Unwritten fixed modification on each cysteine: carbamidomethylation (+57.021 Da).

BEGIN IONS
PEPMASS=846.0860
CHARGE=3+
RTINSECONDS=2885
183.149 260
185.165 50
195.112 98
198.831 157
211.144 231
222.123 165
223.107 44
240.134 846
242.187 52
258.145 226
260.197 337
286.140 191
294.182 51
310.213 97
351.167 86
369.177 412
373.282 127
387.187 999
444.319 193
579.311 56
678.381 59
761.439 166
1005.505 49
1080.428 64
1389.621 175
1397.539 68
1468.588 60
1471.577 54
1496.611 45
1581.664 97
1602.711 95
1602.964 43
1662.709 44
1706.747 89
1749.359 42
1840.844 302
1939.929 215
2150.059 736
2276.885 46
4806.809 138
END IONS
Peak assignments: 260.197: y2 +LK, 373.282: y3 +L, 444.319: y4 +A, 761.439: y7 +STE, 1005.505: y9 +ED, 1840.844: y17, 1939.929: y18 +V, 2150.059: y20 +PL, 258.145: b2 +EK, 387.187: b3 +E, 242.187: y2-H2O, 240.134: b2-H2O, 369.177: b3-H2O, 579.311: b5-H2O, 678.381: b6-H2O, 183.149: internal PL-CO, 211.144: internal PL, 310.213: internal PLV
Putative IDs:
#1 EKEPLVGSSEFGRDEDSTEALLK	probable
Mods: none
Molecular formula: C108H174N28O42
Error: +0.8 ppm
Matched intensity: 74%
Bonds covered: 9 of 22
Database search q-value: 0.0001
Residues the ladder does not order: E1-K2, P4-L5, G7-D14, E15-D16, S17-E19, L22-K23

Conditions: Origin (species): Schistosoma mansoni. Sample details: material: esophageal fragment; time: adult, 45 days after mouse infection. Protease for the digest: trypsin.